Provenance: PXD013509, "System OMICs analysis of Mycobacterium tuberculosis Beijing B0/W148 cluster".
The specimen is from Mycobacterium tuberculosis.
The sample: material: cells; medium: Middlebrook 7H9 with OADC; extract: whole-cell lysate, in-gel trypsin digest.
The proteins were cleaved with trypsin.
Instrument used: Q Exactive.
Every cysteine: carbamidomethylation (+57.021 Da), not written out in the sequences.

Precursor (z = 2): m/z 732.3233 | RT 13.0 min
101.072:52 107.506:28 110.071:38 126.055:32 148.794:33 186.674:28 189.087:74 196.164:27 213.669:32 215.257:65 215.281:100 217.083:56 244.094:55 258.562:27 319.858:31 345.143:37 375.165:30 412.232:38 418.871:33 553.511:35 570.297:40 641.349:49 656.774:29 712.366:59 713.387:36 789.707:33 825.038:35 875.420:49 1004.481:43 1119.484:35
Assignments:
- 412.232: y3
- 570.297: y5
- 641.349: y6
- 712.366: y7
- 875.420: y8
- 1004.481: y9
- 217.083: b2
- 345.143: b3
- 189.087: a2
- 101.072: immonium Q
- 110.071: immonium H
Likeliest peptide: SEQDEYAAASHQK - confident
Elemental formula: C60H90N18O25 | Calculated monoisotopic mass: 1462.6325 Da | Matched intensity: 42% | Bonds covered: 8 of 12 | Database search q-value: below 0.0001 | Protein: Probable acetyl-CoA acetyltransferase (fadA4, P9WG69) | Protein positions: 173-185 | Protein's organism: Mycobacterium tuberculosis | Observed mass: 1462.632 Da | Residues whose order the peaks leave open: S1-E2, A9-S10, H11-K13